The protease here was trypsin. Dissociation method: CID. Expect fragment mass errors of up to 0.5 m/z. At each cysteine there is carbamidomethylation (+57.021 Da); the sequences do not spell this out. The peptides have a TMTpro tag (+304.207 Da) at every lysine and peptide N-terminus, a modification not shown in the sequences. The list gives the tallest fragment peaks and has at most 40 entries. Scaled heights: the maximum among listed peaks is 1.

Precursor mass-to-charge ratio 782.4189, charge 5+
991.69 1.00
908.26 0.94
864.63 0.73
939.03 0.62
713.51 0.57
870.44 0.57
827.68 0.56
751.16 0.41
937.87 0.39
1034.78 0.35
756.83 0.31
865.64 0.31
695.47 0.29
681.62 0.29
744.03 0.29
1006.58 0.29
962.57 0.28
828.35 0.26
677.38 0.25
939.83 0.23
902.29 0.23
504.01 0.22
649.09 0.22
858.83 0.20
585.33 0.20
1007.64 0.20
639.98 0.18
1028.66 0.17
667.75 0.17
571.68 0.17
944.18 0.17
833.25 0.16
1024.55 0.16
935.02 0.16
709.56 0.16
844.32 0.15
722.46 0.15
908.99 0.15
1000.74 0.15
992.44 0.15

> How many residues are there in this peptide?
It has 25 residues.

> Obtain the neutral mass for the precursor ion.
The neutral mass is 3907.058 Da, from (m/z − 1.00728) × 5.

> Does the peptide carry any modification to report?
Negative.

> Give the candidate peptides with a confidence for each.
1. DTSSLESYLQTELHLYTEQSHKEEK (99%)

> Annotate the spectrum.
709.56: y3, 639.98: y5^2+, 944.18: y10^2+, 1000.74: y11^2+, 751.16: y13^3+, 827.68: y15^3+, 870.44: y16^3+, 908.26: y17^3+, 695.47: b4, 1024.55: b7, 677.38: b4-H2O, 1006.58: b7-H2O, 1007.64: b7-H2O isotope

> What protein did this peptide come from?
Centromere/kinetochore protein zw10 homolog (ZW10, O43264), residues 194 to 218.

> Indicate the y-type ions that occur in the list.
y3, y5, y10, y11, y13, y15, y16 and y17.